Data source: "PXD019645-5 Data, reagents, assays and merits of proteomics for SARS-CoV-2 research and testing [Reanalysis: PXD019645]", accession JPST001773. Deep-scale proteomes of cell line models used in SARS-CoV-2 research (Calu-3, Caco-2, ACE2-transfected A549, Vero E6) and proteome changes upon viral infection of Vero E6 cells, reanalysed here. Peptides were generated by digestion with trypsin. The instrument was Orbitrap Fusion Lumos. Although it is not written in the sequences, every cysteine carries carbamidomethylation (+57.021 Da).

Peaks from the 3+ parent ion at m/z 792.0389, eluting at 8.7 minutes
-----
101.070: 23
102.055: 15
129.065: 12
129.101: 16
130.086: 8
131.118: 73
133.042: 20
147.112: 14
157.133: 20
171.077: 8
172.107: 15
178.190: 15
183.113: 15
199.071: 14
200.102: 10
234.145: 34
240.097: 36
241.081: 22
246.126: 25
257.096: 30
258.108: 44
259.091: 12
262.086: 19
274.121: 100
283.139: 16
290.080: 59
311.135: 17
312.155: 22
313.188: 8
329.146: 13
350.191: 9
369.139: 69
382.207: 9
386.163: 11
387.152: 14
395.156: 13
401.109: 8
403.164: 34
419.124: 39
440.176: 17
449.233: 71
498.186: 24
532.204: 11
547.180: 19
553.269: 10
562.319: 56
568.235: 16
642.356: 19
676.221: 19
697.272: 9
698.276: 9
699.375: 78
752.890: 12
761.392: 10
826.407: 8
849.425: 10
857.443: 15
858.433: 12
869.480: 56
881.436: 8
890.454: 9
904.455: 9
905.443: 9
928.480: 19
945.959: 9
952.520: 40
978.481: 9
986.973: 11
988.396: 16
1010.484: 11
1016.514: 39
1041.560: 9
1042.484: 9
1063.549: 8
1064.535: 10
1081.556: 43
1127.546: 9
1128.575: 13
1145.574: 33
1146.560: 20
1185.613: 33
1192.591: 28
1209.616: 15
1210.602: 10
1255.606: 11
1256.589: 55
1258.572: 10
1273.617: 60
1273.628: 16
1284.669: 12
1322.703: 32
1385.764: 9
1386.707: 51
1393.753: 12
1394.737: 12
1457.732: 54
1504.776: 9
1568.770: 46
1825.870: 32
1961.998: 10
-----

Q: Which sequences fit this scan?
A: ICEEQEQALQEM(ox)GLHLSQSK
Confidence: 99%

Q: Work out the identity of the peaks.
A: b2 (274.121), y6 (699.375), y4 (449.233), int EEQ-H2O (369.139), y11 (1273.617), int CE (290.080), y8 (869.480), y5 (562.319), y11-NH3 (1256.589), y13 (1457.732), y12 (1386.707), y14-NH3 (1568.770), int EQ (258.108), y10-CH4SO (1081.556), y9-CH4SO (952.520), int CEE (419.124), y9 (1016.514), int EQ-H2O (240.097), b3 (403.164), y2 (234.145), y12-CH4SO (1322.703), y16-NH3 (1825.870), a2 (246.126), Imm-Q (101.070), int EE-H2O (241.081), Imm-C(cam) (133.042), int CE-CO (262.086), int CEEQ (547.180), int EQA-H2O (311.135), b8 (988.396), y1-H2O (129.101), int QA-CO (172.107), y11-CH4SO (1209.616), Imm-E (102.055), y1 (147.112), int EEQ (387.152), int EQA (329.146), int EE (259.091), y11-H2O (1255.606), int QEQ (386.163), b4 (532.204), int QA (200.102), y6^2+ (350.191), y18-NH3^2+ (1042.484), y10-H2O (1127.546), y1-NH3 (130.086), int CEE-H2O (401.109), int QAL (313.188)

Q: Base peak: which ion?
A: m/z 274.121 = b2; the first 2 residues (IC), charge 1+.